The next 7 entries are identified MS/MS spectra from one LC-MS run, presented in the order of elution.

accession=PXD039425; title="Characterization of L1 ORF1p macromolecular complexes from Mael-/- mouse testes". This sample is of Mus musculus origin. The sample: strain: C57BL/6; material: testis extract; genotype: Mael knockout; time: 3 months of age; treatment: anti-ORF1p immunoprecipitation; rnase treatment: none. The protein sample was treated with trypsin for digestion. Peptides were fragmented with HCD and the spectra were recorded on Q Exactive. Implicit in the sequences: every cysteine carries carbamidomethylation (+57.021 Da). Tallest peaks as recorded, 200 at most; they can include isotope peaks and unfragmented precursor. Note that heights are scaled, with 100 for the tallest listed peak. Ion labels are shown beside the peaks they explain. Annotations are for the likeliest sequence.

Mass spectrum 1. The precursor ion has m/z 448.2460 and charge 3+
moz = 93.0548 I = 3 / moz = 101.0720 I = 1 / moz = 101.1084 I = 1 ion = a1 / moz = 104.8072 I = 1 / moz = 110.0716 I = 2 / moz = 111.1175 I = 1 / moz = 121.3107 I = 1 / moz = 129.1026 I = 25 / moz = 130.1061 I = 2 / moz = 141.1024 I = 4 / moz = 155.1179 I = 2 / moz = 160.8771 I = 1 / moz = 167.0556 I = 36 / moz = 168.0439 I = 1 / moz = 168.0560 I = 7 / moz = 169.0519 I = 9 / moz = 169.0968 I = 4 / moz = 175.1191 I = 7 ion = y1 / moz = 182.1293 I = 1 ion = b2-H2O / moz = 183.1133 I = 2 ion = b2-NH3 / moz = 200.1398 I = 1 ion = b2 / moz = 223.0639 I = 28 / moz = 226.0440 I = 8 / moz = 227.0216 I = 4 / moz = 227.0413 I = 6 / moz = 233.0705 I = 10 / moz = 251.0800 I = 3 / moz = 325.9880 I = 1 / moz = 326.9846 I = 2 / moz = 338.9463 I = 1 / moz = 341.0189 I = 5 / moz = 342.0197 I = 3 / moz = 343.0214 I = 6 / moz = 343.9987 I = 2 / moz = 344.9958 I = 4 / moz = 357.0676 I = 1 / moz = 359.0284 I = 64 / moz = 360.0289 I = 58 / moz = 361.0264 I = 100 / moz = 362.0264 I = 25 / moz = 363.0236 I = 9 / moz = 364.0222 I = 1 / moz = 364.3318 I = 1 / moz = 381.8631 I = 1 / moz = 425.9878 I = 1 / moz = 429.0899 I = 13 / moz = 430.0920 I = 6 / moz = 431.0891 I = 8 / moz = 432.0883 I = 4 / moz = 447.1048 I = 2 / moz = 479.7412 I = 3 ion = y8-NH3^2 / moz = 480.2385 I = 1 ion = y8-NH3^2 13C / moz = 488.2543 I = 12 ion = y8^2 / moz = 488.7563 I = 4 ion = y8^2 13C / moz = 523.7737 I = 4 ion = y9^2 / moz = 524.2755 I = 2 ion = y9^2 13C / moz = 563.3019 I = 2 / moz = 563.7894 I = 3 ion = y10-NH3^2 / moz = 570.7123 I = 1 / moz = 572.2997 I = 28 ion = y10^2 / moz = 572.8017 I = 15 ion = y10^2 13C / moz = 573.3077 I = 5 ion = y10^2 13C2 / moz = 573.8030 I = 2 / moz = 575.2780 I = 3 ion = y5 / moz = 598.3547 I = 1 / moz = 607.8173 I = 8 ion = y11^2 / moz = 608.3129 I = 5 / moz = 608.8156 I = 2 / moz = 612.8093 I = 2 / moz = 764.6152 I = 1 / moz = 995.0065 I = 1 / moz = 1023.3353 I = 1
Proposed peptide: KAPAPFRPSSER
Estimated probability: 99%
Modified residues: none
Monoisotopic mass: 1341.7153 Da
Source protein: 182 kDa tankyrase-1-binding protein (Tnks1bp1, P58871)
Protein's organism: Mus musculus

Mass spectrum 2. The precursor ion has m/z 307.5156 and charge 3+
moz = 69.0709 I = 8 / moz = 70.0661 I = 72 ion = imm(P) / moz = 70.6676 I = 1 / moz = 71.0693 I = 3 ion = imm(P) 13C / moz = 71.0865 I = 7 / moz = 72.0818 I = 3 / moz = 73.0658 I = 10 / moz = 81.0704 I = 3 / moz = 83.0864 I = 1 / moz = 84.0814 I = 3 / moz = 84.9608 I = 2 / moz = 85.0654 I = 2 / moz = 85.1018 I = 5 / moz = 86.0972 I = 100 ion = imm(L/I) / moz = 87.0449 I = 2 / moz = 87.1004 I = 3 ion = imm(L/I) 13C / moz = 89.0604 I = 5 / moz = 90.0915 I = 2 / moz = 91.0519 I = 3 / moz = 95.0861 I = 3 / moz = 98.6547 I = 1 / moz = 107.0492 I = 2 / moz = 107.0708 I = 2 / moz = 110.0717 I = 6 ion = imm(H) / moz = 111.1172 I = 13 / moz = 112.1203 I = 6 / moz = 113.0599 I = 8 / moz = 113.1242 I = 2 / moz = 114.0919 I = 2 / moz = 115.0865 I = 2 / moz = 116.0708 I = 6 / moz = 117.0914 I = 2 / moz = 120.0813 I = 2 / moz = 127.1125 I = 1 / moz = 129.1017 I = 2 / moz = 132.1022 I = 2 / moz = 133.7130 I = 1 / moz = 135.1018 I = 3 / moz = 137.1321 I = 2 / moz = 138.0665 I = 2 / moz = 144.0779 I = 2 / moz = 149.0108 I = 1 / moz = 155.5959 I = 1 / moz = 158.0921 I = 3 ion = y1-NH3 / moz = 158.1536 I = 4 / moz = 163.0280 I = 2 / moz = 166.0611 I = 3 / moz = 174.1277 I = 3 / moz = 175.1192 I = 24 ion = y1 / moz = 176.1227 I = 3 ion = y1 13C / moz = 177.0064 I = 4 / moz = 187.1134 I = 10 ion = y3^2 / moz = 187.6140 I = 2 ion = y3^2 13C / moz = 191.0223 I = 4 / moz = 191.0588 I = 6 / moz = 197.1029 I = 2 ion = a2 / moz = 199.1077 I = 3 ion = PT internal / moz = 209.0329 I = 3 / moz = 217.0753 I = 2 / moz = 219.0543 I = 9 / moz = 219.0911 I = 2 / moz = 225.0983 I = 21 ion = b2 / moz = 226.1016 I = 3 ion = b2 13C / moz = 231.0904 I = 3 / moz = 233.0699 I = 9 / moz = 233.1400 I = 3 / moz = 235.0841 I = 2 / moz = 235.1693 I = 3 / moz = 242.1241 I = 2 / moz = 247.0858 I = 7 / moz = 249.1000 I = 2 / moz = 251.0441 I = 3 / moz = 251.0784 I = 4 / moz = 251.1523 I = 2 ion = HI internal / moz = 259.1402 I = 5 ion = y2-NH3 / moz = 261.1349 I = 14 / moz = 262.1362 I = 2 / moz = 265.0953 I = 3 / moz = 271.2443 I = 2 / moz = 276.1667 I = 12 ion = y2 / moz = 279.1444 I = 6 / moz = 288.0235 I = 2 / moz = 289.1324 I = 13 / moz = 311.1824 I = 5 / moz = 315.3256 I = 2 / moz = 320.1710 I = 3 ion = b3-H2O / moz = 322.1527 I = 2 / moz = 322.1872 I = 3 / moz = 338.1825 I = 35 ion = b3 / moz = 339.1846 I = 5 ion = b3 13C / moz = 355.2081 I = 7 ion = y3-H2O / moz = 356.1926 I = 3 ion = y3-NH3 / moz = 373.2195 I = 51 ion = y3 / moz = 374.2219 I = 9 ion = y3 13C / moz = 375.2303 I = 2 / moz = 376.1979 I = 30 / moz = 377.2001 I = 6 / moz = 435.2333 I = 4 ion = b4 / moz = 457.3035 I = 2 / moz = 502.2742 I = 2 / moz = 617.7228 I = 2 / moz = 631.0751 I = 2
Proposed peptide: SHIPLPTR
Estimated probability: 99%
Modified residues: none
Monoisotopic mass: 919.5240 Da

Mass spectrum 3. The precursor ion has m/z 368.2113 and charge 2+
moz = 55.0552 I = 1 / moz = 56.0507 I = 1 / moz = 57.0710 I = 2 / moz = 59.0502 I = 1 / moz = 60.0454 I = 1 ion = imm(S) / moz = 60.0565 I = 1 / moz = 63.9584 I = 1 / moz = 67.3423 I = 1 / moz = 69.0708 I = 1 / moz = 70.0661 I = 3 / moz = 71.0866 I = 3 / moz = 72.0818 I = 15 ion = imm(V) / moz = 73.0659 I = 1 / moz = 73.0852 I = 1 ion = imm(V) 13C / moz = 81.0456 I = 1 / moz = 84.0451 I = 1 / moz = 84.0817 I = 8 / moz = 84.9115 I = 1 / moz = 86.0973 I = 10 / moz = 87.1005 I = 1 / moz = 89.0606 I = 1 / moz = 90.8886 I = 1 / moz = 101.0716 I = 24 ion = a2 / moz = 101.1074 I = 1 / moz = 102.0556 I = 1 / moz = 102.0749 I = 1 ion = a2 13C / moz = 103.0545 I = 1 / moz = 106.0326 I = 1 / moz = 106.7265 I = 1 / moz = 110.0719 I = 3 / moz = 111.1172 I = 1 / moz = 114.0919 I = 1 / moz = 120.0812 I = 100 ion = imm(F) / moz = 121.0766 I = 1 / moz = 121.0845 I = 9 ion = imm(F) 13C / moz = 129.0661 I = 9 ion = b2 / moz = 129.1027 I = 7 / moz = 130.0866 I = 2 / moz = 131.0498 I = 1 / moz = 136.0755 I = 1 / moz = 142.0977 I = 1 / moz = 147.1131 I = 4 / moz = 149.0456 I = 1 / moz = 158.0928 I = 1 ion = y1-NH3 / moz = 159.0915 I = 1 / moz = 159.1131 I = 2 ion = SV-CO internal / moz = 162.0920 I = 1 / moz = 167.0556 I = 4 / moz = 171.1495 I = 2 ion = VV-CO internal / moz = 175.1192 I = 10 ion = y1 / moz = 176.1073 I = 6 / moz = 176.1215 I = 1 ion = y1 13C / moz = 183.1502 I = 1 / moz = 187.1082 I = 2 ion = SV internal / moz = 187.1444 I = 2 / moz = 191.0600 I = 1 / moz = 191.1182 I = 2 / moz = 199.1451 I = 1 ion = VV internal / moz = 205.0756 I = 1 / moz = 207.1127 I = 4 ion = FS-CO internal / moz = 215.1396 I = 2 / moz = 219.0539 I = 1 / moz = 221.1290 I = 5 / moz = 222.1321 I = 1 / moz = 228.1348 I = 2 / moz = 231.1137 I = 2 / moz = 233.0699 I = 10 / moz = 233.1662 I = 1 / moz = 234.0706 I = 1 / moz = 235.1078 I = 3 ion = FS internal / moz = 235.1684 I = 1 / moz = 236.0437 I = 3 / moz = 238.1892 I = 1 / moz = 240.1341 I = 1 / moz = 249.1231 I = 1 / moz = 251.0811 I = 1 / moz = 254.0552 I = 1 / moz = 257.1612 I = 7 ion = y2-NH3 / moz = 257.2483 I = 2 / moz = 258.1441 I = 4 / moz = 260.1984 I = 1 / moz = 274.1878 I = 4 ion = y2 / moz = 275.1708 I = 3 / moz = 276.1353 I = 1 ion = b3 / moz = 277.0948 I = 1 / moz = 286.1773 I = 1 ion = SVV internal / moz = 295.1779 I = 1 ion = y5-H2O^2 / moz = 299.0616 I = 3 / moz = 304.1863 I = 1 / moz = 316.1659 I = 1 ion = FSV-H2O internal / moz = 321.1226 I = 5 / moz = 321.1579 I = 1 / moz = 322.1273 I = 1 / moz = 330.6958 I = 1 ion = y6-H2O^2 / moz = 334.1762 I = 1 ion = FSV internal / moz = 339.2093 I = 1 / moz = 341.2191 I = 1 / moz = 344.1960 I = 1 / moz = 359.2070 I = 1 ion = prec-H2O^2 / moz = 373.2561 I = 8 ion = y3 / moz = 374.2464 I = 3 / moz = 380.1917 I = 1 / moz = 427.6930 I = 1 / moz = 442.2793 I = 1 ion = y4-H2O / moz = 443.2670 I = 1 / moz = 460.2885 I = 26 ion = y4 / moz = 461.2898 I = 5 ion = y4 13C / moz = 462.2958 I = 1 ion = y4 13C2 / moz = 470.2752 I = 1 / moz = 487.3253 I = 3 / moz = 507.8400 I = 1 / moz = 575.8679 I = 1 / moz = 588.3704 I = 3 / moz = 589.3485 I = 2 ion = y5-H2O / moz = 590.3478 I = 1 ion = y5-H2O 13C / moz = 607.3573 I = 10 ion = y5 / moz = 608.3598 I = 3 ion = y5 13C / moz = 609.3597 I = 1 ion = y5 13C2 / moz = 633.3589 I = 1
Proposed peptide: GAFSVVR
Estimated probability: 99%
Modified residues: none
Monoisotopic mass: 734.4075 Da

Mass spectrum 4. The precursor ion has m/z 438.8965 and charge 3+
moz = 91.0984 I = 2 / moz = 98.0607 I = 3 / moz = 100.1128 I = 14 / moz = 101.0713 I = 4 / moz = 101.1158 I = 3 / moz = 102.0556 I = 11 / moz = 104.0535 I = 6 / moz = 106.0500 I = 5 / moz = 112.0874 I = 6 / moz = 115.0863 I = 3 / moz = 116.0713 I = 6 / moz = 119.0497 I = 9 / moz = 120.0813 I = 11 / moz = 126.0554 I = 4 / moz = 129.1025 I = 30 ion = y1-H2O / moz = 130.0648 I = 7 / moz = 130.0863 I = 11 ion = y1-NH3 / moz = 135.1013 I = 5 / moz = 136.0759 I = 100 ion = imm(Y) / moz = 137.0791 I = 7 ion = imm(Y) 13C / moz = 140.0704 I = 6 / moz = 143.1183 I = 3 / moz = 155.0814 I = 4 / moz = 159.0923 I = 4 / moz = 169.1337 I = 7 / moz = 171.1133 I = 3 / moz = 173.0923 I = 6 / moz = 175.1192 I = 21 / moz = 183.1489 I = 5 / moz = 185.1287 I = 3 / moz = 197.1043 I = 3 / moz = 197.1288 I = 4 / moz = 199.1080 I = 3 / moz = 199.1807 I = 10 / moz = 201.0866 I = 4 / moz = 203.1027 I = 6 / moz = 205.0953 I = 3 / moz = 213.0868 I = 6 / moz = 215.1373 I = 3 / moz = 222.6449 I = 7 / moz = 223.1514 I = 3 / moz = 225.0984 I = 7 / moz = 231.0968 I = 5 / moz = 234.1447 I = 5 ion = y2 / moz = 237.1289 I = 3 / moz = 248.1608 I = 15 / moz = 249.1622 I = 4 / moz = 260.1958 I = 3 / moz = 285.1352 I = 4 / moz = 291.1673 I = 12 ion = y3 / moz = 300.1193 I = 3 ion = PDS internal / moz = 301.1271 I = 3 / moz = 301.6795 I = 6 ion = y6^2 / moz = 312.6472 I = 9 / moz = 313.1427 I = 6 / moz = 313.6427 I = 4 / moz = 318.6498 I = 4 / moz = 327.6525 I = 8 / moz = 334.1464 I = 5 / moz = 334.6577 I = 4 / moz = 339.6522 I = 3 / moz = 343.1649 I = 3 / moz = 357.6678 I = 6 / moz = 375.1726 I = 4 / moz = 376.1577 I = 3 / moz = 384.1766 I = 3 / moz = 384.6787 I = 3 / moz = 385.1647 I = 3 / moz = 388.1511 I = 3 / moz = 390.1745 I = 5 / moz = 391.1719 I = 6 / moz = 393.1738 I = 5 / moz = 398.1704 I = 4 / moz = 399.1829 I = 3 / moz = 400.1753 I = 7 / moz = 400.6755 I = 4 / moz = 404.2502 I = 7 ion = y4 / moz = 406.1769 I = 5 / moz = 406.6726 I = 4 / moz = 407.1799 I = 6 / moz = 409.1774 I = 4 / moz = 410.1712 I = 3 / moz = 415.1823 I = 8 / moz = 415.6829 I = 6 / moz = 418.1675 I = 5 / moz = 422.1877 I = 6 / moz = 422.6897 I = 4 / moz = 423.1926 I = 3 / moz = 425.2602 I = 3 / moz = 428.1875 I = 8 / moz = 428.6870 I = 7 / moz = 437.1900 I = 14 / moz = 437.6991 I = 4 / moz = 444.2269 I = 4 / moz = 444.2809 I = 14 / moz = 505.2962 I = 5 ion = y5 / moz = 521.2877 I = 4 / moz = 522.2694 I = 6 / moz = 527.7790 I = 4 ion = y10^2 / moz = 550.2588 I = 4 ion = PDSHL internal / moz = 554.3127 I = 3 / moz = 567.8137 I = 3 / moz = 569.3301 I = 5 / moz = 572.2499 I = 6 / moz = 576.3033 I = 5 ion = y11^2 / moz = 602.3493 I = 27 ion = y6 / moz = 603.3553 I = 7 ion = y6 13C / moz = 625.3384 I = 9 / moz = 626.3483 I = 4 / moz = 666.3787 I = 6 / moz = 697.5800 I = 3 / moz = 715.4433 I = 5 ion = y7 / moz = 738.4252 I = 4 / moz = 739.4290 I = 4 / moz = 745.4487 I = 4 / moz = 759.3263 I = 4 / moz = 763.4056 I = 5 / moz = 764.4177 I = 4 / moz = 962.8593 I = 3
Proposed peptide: YPDSHLPTLGSK
Estimated probability: 99%
Modified residues: none
Monoisotopic mass: 1313.6616 Da

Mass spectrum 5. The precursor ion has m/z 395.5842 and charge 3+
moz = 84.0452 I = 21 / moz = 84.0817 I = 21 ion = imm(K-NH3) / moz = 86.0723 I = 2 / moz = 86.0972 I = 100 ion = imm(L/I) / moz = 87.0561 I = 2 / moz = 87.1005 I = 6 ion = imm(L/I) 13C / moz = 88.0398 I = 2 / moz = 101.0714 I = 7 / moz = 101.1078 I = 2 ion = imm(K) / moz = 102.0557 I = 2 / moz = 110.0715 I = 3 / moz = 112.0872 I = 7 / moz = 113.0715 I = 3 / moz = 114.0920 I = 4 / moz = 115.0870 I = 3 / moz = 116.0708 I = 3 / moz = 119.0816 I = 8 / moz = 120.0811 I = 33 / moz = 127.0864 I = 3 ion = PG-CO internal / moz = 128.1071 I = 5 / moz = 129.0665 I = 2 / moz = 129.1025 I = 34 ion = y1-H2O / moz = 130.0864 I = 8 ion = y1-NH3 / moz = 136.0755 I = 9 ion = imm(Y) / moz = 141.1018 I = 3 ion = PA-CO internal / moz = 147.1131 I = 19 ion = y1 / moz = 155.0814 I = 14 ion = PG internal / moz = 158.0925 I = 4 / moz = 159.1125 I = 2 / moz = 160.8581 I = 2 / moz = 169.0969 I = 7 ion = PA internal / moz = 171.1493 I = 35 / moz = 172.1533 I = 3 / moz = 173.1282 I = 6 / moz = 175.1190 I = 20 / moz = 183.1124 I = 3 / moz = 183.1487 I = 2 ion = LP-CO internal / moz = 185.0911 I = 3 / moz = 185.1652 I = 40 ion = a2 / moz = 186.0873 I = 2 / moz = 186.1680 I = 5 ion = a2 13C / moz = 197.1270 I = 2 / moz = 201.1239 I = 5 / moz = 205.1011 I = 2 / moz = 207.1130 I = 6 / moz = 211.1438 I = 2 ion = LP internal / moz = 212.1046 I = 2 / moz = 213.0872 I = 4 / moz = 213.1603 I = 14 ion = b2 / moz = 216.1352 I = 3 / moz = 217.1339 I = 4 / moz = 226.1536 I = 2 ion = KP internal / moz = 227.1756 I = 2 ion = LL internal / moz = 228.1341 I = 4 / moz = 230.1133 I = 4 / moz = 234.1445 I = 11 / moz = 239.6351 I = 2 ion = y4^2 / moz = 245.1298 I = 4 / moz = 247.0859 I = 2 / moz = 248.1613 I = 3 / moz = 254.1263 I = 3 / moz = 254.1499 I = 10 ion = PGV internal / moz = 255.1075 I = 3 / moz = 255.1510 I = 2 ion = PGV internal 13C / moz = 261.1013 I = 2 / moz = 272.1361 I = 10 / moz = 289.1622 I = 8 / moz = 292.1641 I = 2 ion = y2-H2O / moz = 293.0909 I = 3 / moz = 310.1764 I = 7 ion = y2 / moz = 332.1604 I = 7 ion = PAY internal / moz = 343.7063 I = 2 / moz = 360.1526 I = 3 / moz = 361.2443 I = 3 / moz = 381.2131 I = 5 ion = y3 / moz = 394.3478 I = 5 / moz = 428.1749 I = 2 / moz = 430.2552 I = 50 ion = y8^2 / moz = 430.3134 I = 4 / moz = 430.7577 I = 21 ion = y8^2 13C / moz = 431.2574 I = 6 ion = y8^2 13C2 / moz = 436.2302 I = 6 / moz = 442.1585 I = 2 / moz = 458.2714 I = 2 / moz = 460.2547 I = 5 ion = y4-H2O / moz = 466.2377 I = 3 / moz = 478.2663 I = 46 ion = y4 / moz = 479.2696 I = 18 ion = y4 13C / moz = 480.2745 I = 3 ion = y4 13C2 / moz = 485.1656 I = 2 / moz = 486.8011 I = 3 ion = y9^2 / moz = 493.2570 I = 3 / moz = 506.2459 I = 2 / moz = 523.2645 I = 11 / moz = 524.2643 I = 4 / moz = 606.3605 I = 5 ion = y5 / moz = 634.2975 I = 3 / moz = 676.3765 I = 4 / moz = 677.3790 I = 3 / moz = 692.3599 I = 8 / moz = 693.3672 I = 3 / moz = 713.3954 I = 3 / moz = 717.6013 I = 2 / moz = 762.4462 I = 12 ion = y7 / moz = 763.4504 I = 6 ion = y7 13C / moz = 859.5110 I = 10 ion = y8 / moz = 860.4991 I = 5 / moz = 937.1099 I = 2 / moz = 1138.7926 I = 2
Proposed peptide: VLLPGVKPAYK
Estimated probability: 99%
Modified residues: none
Monoisotopic mass: 1183.7329 Da
Source protein: Unconventional myosin-VIIa (Myo7a, P97479)
Protein's organism: Mus musculus

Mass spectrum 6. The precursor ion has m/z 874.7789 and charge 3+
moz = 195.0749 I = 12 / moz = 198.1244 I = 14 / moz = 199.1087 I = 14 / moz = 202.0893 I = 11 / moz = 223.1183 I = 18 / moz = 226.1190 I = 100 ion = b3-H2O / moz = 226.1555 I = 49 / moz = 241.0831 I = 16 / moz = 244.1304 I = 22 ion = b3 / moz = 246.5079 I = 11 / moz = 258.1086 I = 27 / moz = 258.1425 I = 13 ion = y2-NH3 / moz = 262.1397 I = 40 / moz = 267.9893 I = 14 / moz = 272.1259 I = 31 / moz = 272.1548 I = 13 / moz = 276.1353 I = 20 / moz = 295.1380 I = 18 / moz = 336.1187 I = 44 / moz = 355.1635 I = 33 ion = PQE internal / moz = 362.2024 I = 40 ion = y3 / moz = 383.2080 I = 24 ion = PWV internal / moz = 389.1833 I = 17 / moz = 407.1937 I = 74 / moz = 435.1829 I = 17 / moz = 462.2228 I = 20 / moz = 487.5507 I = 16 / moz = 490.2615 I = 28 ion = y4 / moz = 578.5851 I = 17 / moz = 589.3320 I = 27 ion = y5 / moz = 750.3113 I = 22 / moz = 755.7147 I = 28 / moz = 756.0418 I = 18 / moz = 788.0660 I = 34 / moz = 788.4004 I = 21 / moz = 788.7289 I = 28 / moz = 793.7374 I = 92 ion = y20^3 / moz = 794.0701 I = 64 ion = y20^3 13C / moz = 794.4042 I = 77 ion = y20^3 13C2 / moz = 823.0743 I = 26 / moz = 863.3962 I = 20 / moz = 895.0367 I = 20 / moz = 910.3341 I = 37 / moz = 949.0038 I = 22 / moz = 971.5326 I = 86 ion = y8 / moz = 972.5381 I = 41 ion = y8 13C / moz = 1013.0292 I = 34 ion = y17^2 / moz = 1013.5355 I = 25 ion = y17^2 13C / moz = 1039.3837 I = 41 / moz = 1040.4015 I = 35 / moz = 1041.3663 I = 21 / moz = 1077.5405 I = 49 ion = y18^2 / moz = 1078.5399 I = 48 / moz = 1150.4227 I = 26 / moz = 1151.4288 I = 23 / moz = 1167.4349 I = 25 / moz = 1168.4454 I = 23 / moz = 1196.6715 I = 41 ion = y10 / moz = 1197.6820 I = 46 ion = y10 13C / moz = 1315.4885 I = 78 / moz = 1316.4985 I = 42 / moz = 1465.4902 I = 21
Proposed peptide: VGSPQEEQNVQETPKPWVVQSQK
Estimated probability: 90%
Modified residues: none
Monoisotopic mass: 2621.3085 Da
Source protein: Caprin-2 (Caprin2, Q05A80)
Protein's organism: Mus musculus

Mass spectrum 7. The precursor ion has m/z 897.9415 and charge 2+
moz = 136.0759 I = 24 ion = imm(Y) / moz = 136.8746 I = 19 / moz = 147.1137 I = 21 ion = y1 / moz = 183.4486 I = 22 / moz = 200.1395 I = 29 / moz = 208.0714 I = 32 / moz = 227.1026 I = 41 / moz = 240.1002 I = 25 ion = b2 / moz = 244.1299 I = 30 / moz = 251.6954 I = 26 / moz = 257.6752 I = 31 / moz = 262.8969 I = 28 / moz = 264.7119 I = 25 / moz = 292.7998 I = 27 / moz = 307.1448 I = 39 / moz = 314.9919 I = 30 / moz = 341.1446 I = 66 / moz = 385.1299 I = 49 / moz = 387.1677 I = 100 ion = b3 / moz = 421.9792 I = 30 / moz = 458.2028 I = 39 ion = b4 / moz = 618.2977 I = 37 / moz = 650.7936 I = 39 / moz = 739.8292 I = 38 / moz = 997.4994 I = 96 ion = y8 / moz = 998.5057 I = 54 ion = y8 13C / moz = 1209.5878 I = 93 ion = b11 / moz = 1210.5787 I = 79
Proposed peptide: [Gln->pyro-Glu]-QQFAKPDPLNSEYFK
Estimated probability: 90%
Modified residues: cyclisation to pyroglutamate on the N-terminus
Monoisotopic mass: 1793.8625 Da
Source protein: Meiosis-specific coiled-coil domain-containing protein MEIOC (Meioc, A2AG06)
Protein's organism: Mus musculus